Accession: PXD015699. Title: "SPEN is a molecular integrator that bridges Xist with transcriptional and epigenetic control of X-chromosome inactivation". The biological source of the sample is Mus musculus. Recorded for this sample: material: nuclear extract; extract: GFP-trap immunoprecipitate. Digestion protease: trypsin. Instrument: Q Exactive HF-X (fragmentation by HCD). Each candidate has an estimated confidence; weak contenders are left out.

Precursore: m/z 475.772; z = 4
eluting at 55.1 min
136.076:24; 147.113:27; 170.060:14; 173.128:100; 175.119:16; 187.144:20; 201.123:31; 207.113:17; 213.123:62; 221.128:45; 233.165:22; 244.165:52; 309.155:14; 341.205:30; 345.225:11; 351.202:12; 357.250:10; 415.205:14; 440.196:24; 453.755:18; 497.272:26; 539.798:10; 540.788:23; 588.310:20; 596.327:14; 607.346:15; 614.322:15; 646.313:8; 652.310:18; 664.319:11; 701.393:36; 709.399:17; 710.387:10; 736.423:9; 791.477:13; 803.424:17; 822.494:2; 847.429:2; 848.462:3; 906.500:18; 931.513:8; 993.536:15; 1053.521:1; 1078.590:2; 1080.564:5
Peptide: GGLRDPLIFKNSDGLGIK (prob. 90%)
Elemental formula: C85H142N24O25
Calculated mass: 1899.0578 Da
Matched intensity: 15%
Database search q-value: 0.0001
Protein: Lysine-specific demethylase 2A (Kdm2a, P59997)
Position in protein: 70-87
Observed mass: 1899.059 Da
Residues the ladder does not order: G1-L7, N11-D13, G14-I17
Ion assignments:
147.113 → y1
244.165 → y5^2+
539.798 → y10^2+
709.399 → b7
803.424 → y8
931.513 → y9
1078.590 → y10